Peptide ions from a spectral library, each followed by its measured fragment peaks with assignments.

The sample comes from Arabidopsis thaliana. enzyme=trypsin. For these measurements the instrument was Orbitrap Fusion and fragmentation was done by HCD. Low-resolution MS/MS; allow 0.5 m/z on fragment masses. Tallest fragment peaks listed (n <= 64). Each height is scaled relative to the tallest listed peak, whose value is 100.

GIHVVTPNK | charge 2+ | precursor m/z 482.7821
• 209.1 <16>
• 210.1 <3>
• 212.1 <10>
• 226.2 <4>
• 237.1 <22>
• 238.1 <3>
• 244.1 <5> y2-NH3
• 261.1 <13> y2
• 290.2 <33> b3-H2O
• 291.1 <6>
• 308.2 <77> b3
• 309.2 <13>
• 310.0 <4>
• 318.2 <5>
• 323.2 <13>
• 330.6 <4>
• 331.2 <4>
• 336.2 <7>
• 337.2 <5>
• 340.2 <9> y3-H2O
• 341.1 <13> y3-NH3
• 342.0 <4>
• 358.2 <59> y3
• 359.1 <10> y3 iso1
• 369.3 <3>
• 379.2 <14> a4
• 389.2 <13> b4-H2O
• 397.9 <100> y7 2+
• 407.3 <27> b4
• 407.8 <3>
• 408.2 <4>
• 419.1 <9>
• 434.1 <3>
• 437.2 <19>
• 438.2 <3>
• 441.3 <6> y4-H2O
• 454.7 <3>
• 459.2 <27> y4
• 460.3 <6> y4 iso1
• 465.4 <13>
• 465.9 <4>
• 474.2 <5>
• 478.5 <4>
• 506.2 <17> b5
• 507.1 <6> b5 iso1
• 508.3 <3>
• 536.9 <4>
• 541.2 <8>
• 558.3 <44> y5
• 559.6 <9>
• 563.3 <7>
• 566.6 <4>
• 572.4 <6>
• 589.3 <9> b6-H2O
• 607.4 <32> b6
• 608.4 <11> b6 iso1
• 609.6 <6>
• 648.2 <6>
• 649.4 <5>
• 657.4 <43> y6
• 658.5 <16> y6 iso1
• 660.2 <3>
• 794.4 <24> y7
• 795.4 <5> y7 iso1
Probability: 99%